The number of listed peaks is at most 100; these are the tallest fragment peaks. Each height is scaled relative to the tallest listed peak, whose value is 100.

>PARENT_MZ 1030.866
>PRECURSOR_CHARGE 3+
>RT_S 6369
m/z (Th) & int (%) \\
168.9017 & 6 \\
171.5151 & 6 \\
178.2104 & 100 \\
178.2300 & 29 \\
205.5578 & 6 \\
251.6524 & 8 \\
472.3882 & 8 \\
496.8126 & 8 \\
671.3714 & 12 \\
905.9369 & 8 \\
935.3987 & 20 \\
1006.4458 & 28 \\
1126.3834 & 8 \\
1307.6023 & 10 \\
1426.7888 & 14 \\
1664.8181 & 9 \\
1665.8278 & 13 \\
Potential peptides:
#1 VLELDSVK(+114.04)SEIVPLFTSLASDEQDSVR, probability 60%
#2 another sequence or form, probability 40%
Observed mass: 3089.576 Da
Marked peaks: 935.3987 (y8), 1006.4458 (y9), 1307.6023 (y12), 1426.7888 (b12), 1664.8181 (y15), 1665.8278 (y15 M+1)

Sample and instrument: Organism: Homo sapiens. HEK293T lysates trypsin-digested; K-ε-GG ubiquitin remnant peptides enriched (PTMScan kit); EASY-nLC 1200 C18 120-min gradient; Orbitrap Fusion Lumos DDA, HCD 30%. The sample: strain: HEK293T; material: cells; genotype: mysterin RZ finger mutant (H4509A) overexpression; extract: K-ε-GG ubiquitin remnant peptide enrichment. The protease used was trypsin. Which instrument and fragmentation? Orbitrap Fusion Lumos and HCD.